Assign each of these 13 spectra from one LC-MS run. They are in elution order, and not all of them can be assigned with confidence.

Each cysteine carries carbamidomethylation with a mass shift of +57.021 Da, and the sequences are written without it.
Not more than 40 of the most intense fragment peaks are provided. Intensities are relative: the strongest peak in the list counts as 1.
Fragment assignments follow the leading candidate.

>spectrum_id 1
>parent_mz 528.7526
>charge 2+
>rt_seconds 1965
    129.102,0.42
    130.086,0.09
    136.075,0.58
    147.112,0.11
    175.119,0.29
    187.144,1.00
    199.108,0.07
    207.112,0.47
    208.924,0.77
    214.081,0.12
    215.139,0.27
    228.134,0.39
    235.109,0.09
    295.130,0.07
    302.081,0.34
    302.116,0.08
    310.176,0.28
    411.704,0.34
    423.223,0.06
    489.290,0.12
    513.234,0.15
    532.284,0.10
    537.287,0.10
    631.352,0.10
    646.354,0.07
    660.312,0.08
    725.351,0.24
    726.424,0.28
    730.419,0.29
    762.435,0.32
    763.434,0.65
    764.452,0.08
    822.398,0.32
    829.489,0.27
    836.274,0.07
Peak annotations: 129.10 is y1-18; 130.09 is y1-17; 136.08 is imm Y; 147.11 is y1; 207.11 is a2; 235.11 is b2; 310.18 is y2; 411.70 is y7^2+; 513.23 is PTQAD internal; 725.35 is y6; 822.40 is y7
Best match: YAPTQADYK, moderate, 75%; alternatively anything else, very weak, 25%

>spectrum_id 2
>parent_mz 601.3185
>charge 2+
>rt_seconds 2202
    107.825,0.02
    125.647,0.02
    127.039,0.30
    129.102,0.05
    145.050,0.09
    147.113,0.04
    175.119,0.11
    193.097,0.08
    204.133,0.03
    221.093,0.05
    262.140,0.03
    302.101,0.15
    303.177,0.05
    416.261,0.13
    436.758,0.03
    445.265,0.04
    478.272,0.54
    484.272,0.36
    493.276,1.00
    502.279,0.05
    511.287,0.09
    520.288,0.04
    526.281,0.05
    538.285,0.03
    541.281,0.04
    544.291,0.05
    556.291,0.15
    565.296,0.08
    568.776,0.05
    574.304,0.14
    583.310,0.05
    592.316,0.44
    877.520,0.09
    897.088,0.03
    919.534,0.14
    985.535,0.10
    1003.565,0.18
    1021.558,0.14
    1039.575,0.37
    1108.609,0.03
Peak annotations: none
Best match: unidentified

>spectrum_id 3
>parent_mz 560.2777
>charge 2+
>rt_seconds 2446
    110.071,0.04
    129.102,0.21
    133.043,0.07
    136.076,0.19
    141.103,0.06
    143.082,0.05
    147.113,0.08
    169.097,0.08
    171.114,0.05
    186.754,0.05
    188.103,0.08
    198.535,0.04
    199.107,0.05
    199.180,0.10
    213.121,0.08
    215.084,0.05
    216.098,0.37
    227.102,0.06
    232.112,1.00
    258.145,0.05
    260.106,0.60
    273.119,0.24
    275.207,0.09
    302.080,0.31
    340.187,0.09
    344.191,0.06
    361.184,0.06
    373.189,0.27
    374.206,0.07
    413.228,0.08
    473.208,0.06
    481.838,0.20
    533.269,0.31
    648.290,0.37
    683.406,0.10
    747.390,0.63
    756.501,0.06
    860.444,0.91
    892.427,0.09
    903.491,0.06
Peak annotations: none
Best match: no reliable match

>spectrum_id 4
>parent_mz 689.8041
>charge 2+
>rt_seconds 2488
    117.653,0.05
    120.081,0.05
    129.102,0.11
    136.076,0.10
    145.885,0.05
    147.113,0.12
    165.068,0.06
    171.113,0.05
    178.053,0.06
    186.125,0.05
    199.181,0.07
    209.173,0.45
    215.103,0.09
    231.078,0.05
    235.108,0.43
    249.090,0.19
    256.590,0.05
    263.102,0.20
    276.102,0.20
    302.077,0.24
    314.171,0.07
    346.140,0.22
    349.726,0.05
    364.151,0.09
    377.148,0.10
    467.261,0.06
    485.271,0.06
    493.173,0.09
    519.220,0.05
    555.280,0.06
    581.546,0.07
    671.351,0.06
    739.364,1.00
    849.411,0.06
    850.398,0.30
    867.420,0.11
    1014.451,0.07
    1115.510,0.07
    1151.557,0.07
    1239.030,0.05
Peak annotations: none
Best match: unassigned

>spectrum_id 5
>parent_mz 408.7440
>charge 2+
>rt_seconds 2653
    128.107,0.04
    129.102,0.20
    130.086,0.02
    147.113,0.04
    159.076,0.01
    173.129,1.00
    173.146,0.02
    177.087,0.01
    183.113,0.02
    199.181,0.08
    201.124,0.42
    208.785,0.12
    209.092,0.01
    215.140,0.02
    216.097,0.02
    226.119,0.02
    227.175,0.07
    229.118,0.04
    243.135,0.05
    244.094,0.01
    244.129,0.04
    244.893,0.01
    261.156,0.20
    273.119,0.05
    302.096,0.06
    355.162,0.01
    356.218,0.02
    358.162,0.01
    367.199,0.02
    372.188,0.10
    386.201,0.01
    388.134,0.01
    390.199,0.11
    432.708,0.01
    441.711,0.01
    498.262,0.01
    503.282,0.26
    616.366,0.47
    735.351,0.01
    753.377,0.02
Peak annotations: 129.10 is y1-18; 130.09 is y1-17; 147.11 is y1; 173.13 is a2; 183.11 is b2-18; 199.18 is II-28 internal; 201.12 is b2; 215.14 is LE-28 internal; 216.10 is EN-28 internal; 227.18 is II internal; 243.14 is LE internal; 244.09 is EN internal; 244.13 is y2-17; 261.16 is y2; 356.22 is ILE internal; 372.19 is y3-18; 390.20 is y3; 503.28 is y4; 616.37 is y5
Best match: SIILENK, strong, 95%
Matched intensity: 86%
Bond coverage: 5 of 6
Order not shown by the fragments: S1-I2

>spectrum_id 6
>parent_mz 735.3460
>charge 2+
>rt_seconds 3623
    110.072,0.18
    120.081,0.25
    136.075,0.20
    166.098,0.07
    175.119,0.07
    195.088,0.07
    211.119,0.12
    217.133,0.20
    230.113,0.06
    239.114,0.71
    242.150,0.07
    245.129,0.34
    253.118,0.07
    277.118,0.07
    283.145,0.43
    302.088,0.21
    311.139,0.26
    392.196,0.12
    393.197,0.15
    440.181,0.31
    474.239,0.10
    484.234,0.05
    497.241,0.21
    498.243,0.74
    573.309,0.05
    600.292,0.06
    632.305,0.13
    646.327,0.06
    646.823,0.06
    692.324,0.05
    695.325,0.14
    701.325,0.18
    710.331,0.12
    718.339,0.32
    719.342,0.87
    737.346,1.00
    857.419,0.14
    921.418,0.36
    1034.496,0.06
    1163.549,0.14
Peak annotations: none
Best match: unassigned

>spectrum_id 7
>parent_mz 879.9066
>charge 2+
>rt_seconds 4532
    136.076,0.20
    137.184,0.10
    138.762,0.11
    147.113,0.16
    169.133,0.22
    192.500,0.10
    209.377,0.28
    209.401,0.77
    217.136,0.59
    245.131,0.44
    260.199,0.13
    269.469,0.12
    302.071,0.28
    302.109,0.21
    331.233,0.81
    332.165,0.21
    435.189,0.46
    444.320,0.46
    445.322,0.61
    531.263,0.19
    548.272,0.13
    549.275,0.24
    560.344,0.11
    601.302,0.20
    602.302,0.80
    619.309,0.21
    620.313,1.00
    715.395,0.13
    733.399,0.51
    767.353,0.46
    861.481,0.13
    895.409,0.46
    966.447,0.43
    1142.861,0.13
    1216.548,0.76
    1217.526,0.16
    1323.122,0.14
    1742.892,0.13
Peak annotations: none
Best match: unknown

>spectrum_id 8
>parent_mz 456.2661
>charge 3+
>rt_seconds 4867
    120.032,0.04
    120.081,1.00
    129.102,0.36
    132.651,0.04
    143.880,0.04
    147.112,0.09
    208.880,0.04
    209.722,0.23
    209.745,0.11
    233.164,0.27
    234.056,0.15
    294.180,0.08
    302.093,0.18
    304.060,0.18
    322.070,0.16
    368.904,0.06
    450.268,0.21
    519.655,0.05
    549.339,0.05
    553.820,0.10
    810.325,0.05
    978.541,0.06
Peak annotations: 120.08 is imm F; 129.10 is y1-18; 147.11 is y1; 233.16 is a2; 294.18 is y2; 450.27 is y4; 549.34 is y5; 553.82 is y10^2+; 978.54 is y9
Best match: FIKPGFQVGVFK, strong, 95%
Matched intensity: 63%
Bond coverage: 6 of 11
Order not shown by the fragments: F1-I2, P4-Q7, G9-V10

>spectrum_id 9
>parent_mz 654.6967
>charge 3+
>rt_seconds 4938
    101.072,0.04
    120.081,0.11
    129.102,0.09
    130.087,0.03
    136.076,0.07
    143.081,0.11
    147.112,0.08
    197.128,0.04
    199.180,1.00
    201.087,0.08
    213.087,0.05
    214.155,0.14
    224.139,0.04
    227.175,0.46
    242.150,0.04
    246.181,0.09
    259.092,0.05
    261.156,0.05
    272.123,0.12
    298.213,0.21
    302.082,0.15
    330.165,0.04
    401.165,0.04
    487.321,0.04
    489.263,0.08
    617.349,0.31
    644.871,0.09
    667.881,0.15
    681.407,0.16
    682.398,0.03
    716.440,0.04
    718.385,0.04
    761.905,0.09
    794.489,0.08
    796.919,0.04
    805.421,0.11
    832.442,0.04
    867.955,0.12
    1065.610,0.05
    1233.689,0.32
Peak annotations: none
Best match: unassigned

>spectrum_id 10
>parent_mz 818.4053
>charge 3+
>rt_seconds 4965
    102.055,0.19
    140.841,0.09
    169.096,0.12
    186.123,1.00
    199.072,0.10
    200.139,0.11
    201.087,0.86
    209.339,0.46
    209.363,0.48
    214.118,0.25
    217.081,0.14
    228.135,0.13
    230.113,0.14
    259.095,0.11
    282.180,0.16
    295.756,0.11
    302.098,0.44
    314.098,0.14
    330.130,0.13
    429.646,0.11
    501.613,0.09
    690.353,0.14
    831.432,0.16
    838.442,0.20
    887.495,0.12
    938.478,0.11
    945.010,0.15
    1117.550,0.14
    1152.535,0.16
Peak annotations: none
Best match: unassigned

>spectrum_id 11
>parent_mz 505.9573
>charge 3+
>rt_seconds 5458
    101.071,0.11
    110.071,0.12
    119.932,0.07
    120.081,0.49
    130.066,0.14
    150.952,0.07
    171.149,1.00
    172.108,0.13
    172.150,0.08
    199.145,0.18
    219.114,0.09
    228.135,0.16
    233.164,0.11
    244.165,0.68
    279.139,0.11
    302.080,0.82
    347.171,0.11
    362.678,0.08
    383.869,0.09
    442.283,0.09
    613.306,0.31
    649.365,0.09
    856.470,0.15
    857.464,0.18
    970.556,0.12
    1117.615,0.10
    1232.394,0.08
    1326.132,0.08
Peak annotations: none
Best match: unknown

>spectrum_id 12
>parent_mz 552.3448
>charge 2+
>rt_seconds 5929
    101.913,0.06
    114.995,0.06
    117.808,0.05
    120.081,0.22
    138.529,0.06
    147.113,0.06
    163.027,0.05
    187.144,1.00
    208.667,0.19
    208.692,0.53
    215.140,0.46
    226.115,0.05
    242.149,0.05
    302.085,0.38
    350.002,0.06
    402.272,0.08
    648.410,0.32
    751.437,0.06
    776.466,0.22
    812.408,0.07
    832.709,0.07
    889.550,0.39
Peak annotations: 120.08 is imm F; 147.11 is y1; 187.14 is a2; 215.14 is b2; 776.47 is y7; 889.55 is y8
Best match: ITLKSLFPGK, moderate, 65%; alternatively anything else, very weak, 35%

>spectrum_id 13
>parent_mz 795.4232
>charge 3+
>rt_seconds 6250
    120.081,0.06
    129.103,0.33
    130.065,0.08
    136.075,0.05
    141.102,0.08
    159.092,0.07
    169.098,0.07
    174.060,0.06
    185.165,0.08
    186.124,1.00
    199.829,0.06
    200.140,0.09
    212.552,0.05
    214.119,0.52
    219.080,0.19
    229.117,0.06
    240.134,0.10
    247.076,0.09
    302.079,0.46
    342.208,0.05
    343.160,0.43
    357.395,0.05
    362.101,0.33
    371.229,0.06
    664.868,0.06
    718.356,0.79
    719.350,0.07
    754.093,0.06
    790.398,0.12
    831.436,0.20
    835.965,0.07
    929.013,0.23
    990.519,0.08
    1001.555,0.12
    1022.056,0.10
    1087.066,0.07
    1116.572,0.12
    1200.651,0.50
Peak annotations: 129.10 is y1-18; 159.09 is imm W; 186.12 is a2; 214.12 is b2; 343.16 is b3; 371.23 is IEK internal; 664.87 is y12^2+; 790.40 is y7; 990.52 is y9; 1200.65 is y11
Best match: NVEWWVIEKPITVSAEQLDK, strong, 90%
Matched intensity: 45%
Bond coverage: 6 of 19
Order not shown by the fragments: N1-V2, W4-E8, P10-I11, T12-V13, S14-K20

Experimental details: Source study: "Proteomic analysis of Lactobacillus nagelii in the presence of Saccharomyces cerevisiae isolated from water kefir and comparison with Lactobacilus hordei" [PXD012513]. Sample details: organism: Liquorilactobacillus hordei; strain: TMW 1.1822; material: whole culture cells; treatment: none (single culture); time: 10 hour; medium: water kefir medium. The enzyme used for digestion was trypsin. MS instrument: Q Exactive HF | fragmentation: HCD.